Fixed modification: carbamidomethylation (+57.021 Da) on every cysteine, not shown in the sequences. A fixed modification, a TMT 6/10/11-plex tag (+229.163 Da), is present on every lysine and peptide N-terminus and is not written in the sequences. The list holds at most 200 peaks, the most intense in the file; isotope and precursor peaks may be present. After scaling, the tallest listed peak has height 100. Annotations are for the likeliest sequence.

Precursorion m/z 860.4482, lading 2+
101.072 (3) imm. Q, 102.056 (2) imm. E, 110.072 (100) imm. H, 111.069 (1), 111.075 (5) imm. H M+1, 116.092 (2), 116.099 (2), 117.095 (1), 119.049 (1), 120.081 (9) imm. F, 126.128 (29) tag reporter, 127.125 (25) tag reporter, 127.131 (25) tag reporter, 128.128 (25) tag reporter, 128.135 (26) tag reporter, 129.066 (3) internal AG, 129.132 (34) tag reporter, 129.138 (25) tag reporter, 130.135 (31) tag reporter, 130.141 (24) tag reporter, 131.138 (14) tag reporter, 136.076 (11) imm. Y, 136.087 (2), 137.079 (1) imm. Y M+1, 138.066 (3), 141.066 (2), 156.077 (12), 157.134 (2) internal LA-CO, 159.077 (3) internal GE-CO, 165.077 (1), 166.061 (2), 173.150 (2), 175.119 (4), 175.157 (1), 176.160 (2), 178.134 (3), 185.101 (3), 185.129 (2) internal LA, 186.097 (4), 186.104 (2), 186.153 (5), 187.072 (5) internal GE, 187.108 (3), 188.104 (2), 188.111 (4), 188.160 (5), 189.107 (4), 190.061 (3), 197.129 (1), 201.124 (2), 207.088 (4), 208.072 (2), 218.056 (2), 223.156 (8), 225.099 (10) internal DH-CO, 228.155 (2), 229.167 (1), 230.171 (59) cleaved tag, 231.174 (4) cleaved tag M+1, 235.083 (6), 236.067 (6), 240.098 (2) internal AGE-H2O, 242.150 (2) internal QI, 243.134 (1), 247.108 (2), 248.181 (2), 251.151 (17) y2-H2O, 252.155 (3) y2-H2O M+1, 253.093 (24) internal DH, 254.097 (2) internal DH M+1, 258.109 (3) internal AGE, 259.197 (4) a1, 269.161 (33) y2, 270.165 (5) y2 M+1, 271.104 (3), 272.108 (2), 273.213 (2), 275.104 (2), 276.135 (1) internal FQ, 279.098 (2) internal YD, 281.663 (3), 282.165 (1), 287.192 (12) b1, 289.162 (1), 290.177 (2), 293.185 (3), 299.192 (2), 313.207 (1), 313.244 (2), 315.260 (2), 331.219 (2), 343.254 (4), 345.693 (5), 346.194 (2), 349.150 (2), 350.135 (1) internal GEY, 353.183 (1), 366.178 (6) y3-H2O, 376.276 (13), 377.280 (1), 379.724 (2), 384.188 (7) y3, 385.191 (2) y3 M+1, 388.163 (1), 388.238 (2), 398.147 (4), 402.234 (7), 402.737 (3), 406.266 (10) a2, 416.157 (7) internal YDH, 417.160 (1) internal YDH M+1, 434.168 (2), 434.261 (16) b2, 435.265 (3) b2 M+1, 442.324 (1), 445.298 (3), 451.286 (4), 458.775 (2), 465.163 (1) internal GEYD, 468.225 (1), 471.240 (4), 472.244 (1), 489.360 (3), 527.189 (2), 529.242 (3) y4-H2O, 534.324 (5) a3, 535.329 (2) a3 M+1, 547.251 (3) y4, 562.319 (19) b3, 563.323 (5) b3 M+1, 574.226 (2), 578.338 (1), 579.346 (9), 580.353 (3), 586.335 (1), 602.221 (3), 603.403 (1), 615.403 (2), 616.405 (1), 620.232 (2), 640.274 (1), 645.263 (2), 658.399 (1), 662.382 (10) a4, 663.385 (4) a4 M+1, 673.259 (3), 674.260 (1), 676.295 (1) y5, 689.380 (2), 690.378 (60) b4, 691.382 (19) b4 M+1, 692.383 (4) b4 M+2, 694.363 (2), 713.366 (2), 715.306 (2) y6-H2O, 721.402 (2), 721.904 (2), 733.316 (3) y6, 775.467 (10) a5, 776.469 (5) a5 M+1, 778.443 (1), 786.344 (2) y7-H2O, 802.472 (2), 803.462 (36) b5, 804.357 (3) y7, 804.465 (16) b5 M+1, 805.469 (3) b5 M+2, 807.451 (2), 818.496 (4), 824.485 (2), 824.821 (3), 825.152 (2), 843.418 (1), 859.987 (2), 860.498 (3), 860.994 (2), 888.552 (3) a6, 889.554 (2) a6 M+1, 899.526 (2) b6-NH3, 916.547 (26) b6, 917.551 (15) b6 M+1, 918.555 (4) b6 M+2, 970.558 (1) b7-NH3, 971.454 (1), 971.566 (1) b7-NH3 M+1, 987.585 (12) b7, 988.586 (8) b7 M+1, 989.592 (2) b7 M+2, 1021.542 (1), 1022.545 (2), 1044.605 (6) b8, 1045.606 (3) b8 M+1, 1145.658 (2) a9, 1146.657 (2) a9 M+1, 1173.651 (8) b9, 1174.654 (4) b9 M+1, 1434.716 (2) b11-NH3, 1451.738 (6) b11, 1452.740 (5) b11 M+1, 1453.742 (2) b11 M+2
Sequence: GFQQILAGEYDHL [secure]
Modified residues: only the fixed ones; Elemental formula: C76[13C]4H119N18[15N]O23; Calculated monoisotopic mass: 1718.8831 Da; Mass error: -0.7 ppm; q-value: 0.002; From protein: ATP synthase F(1) complex catalytic subunit beta, mitochondrial (Atp5f1b, P56480); Cleavage: one end was not made by the enzyme

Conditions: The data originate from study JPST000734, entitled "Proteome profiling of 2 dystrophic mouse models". Organism: Mus musculus. Sample details: strain: C57BL/6 background; material: tibialis anterior muscle; health: mixed: healthy and Duchenne muscular dystrophy models; time: 16 weeks of age; multiplexed genotypes: wild type, mdx, mdx52 (3 mice each); fraction: IEF fraction 41. Protease: trypsin. Note that the data were acquired on Q Exactive with HCD fragmentation.